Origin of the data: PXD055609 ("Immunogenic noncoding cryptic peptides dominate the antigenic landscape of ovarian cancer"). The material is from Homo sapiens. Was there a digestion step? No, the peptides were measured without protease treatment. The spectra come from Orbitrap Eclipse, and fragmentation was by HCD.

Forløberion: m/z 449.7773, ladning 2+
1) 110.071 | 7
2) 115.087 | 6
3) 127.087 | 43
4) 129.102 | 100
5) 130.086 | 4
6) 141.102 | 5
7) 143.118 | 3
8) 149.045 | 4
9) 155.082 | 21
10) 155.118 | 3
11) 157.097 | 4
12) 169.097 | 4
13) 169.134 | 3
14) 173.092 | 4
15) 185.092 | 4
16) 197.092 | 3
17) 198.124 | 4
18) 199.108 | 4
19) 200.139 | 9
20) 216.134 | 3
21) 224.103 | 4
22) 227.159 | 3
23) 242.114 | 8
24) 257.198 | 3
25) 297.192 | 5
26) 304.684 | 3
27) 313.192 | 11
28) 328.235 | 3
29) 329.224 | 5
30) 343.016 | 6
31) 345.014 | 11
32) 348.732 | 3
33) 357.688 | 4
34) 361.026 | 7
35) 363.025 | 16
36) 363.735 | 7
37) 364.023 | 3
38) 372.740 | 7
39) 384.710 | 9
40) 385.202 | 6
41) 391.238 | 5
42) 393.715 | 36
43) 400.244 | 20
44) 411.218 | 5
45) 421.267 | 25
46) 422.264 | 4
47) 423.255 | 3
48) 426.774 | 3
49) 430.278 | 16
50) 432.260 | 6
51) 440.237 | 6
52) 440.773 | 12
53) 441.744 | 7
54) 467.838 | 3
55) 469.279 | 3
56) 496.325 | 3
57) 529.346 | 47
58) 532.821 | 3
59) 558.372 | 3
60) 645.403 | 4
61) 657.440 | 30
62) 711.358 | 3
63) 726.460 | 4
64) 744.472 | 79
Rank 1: GPSKVRVGV
Estimated confidence: confident
Mods: none
Chemical formula: C39H71N13O11
Precursor mass error: +0.5 ppm
Intensity explained: 49%
Bonds covered: 7 of 8
From protein: Collagen alpha-3(VI) chain (COL6A3, P12111)
Location: 1469-1477
Measured neutral mass: 897.540 Da
Order taken from the database: V7-G8
Peak assignments: a2+ (127.087), b2+ (155.082), y2-H2O+ (157.097), internal-PS (185.092), internal-SK-H2O (198.124), internal-SK (216.134), b3-H2O+ (224.103), b3+ (242.114), b6++ (313.192), y6++ (329.224), y7-H2O++ (363.735), y7++ (372.740), b8++ (391.238), y8++ (421.267), y4+ (430.278), precursor-H2O++ (440.773), b5+ (469.279), y5+ (529.346), y6+ (657.440), y7-H2O+ (726.460), y7+ (744.472)